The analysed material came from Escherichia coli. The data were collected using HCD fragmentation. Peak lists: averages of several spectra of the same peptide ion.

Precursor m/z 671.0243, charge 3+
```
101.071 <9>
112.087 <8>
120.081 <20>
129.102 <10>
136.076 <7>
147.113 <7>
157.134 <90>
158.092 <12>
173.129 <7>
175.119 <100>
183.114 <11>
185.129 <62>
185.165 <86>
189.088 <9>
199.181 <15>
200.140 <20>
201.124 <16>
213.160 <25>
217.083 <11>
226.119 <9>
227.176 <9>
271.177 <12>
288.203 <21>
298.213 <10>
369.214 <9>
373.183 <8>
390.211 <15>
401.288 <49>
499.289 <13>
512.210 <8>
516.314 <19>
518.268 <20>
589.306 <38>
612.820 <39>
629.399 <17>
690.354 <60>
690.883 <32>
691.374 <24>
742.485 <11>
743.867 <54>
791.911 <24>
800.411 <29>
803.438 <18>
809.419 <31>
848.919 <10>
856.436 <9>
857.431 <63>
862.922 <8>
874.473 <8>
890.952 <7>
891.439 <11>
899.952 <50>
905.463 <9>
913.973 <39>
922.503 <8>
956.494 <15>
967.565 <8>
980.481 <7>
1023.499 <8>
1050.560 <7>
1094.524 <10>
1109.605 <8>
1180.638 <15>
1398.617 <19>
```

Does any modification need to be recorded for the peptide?
Yes - a sodium ion in place of a proton on D7.

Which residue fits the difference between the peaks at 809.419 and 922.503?
The gap comes to 113.084. The residue that fits is leucine or isoleucine (L/I), residue mass 113.084.

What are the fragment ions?
175.119 y1 +R, 390.211 y3 +SQ, 518.268 y4 +Q, 589.306 y5 +A, 690.354 y6 +T, 803.438 y7 +L, 874.473 y8 +A, 743.867 y14 2+, 800.411 y15 2+ +I, 857.431 y16 2+ +N, 913.973 y17 2+ +L, 185.129 b2 +AL, 298.213 b3 +L, 809.419 b7, 922.503 b8 +I, 1050.560 b10 +AG, 158.092 y1-NH3, 373.183 y3-NH3, 848.919 y16-NH3 2+, 157.134 a2, 199.181 int LL-CO, 227.176 int LL, 512.210 int NIFD[Cation:Na], 101.071 Q immonium, 112.087 R-NH3 immonium, 120.081 F immonium

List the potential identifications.
ALLNIFDIAGSALTAQSQR, carrying a sodium ion in place of a proton (+21.982 Da) at an undetermined site
Estimated confidence: near certain

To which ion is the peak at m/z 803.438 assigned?
What appears at m/z 803.438 is y7, namely the last 7 residues (LTAQSQR), charge 1+.

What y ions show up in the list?
y1, y3, y4, y5, y6, y7, y8, y14, y15, y16 and y17.

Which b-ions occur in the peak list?
b2, b3, b7, b8 and b10.

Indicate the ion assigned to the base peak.
Ion y1 is the peak at m/z 175.119: the last residue (R), charge 1+.